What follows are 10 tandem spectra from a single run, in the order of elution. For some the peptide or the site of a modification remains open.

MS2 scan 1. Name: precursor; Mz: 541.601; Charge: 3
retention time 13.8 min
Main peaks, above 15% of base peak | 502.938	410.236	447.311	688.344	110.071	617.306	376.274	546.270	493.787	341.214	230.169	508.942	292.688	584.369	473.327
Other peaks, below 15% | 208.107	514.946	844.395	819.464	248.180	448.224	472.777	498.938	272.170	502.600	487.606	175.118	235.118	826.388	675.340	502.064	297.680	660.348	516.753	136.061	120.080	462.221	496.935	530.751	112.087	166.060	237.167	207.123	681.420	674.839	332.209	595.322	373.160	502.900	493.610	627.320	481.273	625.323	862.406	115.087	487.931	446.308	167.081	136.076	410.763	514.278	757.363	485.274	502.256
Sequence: [TMT6plex]-NSDAASS[Phospho]PHAK[TMT6plex]
Posterior probability: 0.75
Other contenders: [TMT6plex]-NSDAAS[Phospho]SPHAK[TMT6plex] - 0.25
The doubt is over which residue is modified.
Annotation (first sequence): 110.071 = imm H, 230.169 = cleaved tag, 292.688 = y3++, 341.214 = y4++, 376.274 = y1, 447.311 = y2, 508.942 = precursor-H3PO4+++, 530.751 = y8-NH3++, 546.270 = b3, 584.369 = y3, 617.306 = b4, 660.348 = a5, 681.420 = y4, 688.344 = b5, 757.363 = b6-H2O, 844.395 = b7-H3PO4

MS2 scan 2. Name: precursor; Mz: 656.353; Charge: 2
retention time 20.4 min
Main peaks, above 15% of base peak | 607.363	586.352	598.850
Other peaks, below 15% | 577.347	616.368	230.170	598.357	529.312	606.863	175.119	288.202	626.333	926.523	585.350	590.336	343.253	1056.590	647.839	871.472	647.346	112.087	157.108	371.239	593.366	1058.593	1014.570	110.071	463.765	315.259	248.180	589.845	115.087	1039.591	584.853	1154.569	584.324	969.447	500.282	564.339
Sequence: [TMT6plex]-IGTGRET[Phospho]LR
Posterior probability: 0.95
Other contenders: none
Annotation: 112.087 = imm R-NH3, 157.108 = y1-H2O, 175.119 = y1, 230.170 = cleaved tag, 288.202 = y2, 315.259 = a1, 343.253 = b1, 371.239 = y3-H3PO4, 463.765 = b7-H3PO4++, 500.282 = y4-H3PO4, 607.363 = precursor-H3PO4++, 647.346 = precursor-H2O++, 647.839 = precursor-NH3++, 871.472 = y8-H3PO4, 926.523 = b7-H3PO4, 969.447 = y8, 1039.591 = b8-H3PO4

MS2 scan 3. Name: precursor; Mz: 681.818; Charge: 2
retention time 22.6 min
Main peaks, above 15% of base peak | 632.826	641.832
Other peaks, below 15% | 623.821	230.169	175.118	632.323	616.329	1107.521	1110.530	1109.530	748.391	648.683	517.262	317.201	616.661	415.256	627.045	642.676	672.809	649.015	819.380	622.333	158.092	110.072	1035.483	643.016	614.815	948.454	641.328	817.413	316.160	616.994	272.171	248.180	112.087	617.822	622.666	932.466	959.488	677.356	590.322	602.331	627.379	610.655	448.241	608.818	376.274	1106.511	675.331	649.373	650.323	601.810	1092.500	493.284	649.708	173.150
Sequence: [TMT6plex]-SMS[Phospho]ASSGLGTR
Posterior probability: 0.99
Other contenders: none
Annotation: 112.087 = imm R-NH3, 158.092 = y1-NH3, 175.118 = y1, 230.169 = cleaved tag, 316.160 = y3-NH3, 317.201 = b1, 448.241 = b2, 517.262 = b3-H3PO4, 590.322 = y6, 632.826 = precursor-H3PO4++, 672.809 = precursor-H2O++, 675.331 = b5-H3PO4, 677.356 = y7, 748.391 = y8, 817.413 = y9-H3PO4, 819.380 = b7-H3PO4, 932.466 = b8-H3PO4, 948.454 = y10-H3PO4

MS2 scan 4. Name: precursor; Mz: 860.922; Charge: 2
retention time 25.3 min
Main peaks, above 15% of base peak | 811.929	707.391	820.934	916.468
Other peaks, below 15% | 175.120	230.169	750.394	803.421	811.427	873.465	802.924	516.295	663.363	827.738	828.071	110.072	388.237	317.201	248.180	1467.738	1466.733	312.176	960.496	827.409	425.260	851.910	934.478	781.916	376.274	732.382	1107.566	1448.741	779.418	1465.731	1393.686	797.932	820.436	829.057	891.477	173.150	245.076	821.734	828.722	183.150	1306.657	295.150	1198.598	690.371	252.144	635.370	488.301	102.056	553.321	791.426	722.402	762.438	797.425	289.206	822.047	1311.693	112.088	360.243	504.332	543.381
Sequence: [TMT6plex]-SAQFSPS[Phospho]PGQIHR
Posterior probability: 0.95
Other contenders: [TMT6plex]-SAQFS[Phospho]PSPGQIHR - 0.05
The doubt is over which residue is modified.
Annotation (first sequence): 110.072 = imm H, 112.088 = imm R-NH3, 175.120 = y1, 230.169 = cleaved tag, 289.206 = a1, 295.150 = y2-NH3, 312.176 = y2, 317.201 = b1, 360.243 = a2, 388.237 = b2, 425.260 = y3, 488.301 = a3, 516.295 = b3, 553.321 = y4, 635.370 = a4, 663.363 = b4, 690.371 = y6-NH3, 707.391 = y6, 722.402 = a5, 732.382 = b5-H2O, 750.394 = b5, 811.929 = precursor-H3PO4++, 851.910 = precursor-H2O++, 873.465 = y8-H3PO4, 916.468 = b7-H3PO4, 960.496 = y9-H3PO4, 1107.566 = y10-H3PO4, 1198.598 = b10-H3PO4, 1306.657 = y12-H3PO4, 1311.693 = b11-H3PO4, 1448.741 = b12-H3PO4

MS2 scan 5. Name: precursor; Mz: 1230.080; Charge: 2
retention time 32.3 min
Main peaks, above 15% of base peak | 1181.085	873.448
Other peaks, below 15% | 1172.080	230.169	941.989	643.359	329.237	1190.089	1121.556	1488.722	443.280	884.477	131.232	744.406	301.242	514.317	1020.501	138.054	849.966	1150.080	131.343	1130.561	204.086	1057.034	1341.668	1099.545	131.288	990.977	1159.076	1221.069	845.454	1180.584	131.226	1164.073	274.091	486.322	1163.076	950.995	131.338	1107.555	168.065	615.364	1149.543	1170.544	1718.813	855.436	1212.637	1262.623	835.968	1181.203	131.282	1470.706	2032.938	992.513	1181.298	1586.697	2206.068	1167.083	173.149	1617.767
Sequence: [TMT6plex]-VNAETEPELEK[TMT6plex]S[Phospho]DTEET
Posterior probability: 0.98
Other contenders: none
Annotation: 230.169 = cleaved tag, 301.242 = a1, 329.237 = b1, 443.280 = b2, 486.322 = a3, 514.317 = b3, 615.364 = a4, 643.359 = b4, 744.406 = b5, 845.454 = a6, 849.966 = b11++, 855.436 = b6-H2O, 873.448 = b6, 884.477 = b12-H3PO4++, 941.989 = b13-H3PO4++, 990.977 = b13++, 992.513 = b14-H3PO4++, 1020.501 = y7-H3PO4, 1057.034 = b15-H3PO4++, 1099.545 = b8, 1121.556 = b16-H3PO4++, 1149.543 = y8-H3PO4, 1170.544 = b16++, 1181.085 = precursor-H3PO4++, 1212.637 = b9, 1221.069 = precursor-H2O++, 1262.623 = y9-H3PO4, 1341.668 = b10, 1488.722 = y11-H3PO4, 1586.697 = y11, 1617.767 = y12-H3PO4, 1718.813 = y13-H3PO4, 2032.938 = y16-H3PO4

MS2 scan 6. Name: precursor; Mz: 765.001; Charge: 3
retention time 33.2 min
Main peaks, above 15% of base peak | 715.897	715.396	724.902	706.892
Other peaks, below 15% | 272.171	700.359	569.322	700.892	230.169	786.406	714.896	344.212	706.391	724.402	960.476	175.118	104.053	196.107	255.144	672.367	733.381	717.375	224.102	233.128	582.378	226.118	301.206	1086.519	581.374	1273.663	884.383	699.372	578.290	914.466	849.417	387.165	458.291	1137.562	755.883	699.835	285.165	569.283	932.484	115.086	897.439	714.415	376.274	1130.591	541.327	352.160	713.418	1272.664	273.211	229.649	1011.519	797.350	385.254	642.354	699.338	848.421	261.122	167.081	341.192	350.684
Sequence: [TMT6plex]-NPQMPYGS[Phospho]PQSGSTLS[Phospho]PR
Posterior probability: 0.95
Other contenders: none
Annotation: 104.053 = imm M, 175.118 = y1, 230.169 = cleaved tag, 255.144 = y2-NH3, 272.171 = y2, 341.192 = y3-H3PO4, 344.212 = b1, 541.327 = a3, 569.322 = b3, 642.354 = y6-H3PO4, 672.367 = a4, 699.372 = y7-H3PO4, 700.359 = b4, 786.406 = y8-H3PO4, 797.350 = y7, 884.383 = y8, 914.466 = y9-H3PO4, 932.484 = a6, 960.476 = b6, 1011.519 = y10-H3PO4, 1086.519 = b8-H3PO4

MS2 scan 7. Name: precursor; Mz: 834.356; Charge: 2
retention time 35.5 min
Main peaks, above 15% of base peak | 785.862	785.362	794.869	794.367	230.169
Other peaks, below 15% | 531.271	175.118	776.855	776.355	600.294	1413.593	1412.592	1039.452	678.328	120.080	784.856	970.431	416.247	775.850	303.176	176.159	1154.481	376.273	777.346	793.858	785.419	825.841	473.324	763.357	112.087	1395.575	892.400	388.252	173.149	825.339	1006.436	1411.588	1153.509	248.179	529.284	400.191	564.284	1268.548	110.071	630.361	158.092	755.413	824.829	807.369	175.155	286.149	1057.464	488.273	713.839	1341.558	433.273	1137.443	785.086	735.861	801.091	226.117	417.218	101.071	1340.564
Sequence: [TMT6plex]-WDS[Phospho]YENFNQR
Posterior probability: 0.99
Other contenders: none
Annotation: 101.071 = imm Q, 112.087 = imm R-NH3, 120.080 = imm F, 158.092 = y1-NH3, 175.118 = y1, 230.169 = cleaved tag, 286.149 = y2-NH3, 303.176 = y2, 388.252 = a1, 400.191 = y3-NH3, 416.247 = b1, 417.218 = y3, 531.271 = b2, 564.284 = y4, 600.294 = b3-H3PO4, 678.328 = y5, 763.357 = b4-H3PO4, 785.362 = precursor-H3PO4++, 785.862 = precursor-H3PO4++ isotope, 807.369 = y6, 825.339 = precursor-H2O++, 825.841 = precursor-NH3++, 892.400 = b5-H3PO4, 970.431 = y7, 1006.436 = b6-H3PO4, 1039.452 = y8-H3PO4, 1153.509 = b7-H3PO4, 1154.481 = y9-H3PO4

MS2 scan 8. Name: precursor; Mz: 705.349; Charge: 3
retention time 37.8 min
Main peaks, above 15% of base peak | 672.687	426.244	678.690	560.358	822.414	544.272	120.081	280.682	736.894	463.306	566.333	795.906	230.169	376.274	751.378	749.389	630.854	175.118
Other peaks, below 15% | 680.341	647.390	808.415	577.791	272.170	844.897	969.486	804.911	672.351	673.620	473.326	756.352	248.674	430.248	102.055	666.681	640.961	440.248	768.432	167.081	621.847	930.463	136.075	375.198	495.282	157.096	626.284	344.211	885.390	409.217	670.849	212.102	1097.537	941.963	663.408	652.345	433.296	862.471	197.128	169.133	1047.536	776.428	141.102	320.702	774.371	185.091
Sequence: [TMT6plex]-NMS[Phospho]PDEIRIPPEPPGR
Posterior probability: 0.99
Other contenders: none
Annotation: 102.055 = imm E, 175.118 = y1, 230.169 = cleaved tag, 344.211 = b1, 375.198 = y7++, 409.217 = y4-NH3, 426.244 = y4, 544.272 = b3-H3PO4, 566.333 = y10++, 577.791 = b8-H3PO4++, 621.847 = y11-H2O++, 630.854 = y11++, 652.345 = y6, 672.687 = precursor-H3PO4+++, 736.894 = y13++, 749.389 = y7, 756.352 = b5-H3PO4, 795.906 = b12-H3PO4++, 844.897 = b12++, 862.471 = y8, 885.390 = b6-H3PO4

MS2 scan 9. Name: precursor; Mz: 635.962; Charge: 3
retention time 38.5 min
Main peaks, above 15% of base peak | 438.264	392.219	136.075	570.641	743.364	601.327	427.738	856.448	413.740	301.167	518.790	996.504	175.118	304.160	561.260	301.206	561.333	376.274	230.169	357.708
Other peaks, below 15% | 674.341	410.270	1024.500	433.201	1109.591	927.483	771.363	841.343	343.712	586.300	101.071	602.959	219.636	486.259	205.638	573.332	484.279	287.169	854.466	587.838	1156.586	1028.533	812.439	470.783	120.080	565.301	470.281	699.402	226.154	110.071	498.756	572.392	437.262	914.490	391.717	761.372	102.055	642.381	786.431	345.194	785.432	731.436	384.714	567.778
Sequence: [TMT6plex]-AHYLS[Phospho]AIS[Phospho]LQEER
Posterior probability: 0.99
Other contenders: none
Annotation: 101.071 = imm Q, 102.055 = imm E, 110.071 = imm H, 136.075 = imm Y, 175.118 = y1, 219.636 = b2++, 230.169 = cleaved tag, 301.167 = b3++, 301.206 = b1, 304.160 = y2, 357.708 = b4++, 392.219 = b5-H3PO4++, 410.270 = a2, 427.738 = b6-H3PO4++, 433.201 = y3, 438.264 = b2, 484.279 = b7-H3PO4++, 561.260 = y4, 567.778 = b8-H3PO4++, 573.332 = a3, 601.327 = b3, 674.341 = y5, 743.364 = y6-H3PO4, 841.343 = y6, 854.466 = b6-H3PO4, 856.448 = y7-H3PO4, 927.483 = y8-H3PO4

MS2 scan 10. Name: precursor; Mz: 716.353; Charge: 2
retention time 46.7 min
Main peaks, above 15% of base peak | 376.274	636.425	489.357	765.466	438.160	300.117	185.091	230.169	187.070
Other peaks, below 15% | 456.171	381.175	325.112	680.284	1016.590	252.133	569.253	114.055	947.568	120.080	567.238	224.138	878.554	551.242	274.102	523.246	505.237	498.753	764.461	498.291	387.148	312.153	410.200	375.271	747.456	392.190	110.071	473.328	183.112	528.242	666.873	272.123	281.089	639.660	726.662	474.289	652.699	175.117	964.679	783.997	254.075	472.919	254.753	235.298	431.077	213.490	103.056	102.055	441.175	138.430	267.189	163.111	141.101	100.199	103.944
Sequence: [Acetyl]-AADSS[Phospho]LEFLK[TMT6plex]
Posterior probability: 0.99
Other contenders: none
Annotation: 102.055 = imm E, 114.055 = b1, 120.080 = imm F, 185.091 = b2, 187.070 = internal-AD, 230.169 = cleaved tag, 272.123 = a3, 274.102 = internal-ADS, 281.089 = internal-S[Phospho]L, 300.117 = b3, 376.274 = y1, 387.148 = b4, 456.171 = b5-H3PO4, 474.289 = y6-H3PO4++, 489.357 = y2, 569.253 = b6-H3PO4, 636.425 = y3, 747.456 = y4-H2O, 765.466 = y4, 878.554 = y5, 947.568 = y6-H3PO4

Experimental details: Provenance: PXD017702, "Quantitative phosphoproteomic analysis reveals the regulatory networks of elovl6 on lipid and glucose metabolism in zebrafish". Organism of origin: Danio rerio. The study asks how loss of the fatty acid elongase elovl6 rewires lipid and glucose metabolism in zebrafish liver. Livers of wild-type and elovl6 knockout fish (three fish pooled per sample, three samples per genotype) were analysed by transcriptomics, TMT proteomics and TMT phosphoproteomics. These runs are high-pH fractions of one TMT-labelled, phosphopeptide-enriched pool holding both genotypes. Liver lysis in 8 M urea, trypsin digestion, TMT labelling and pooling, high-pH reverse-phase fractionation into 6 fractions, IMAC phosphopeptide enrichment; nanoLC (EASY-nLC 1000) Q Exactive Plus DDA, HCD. Experimental condition: material: liver; extract: IMAC phosphopeptide enrichment; tmt mix: wild type and elovl6 knockout livers. Proteins were cut into peptides with trypsin. Instrument = Q Exactive Plus; fragmentation = HCD.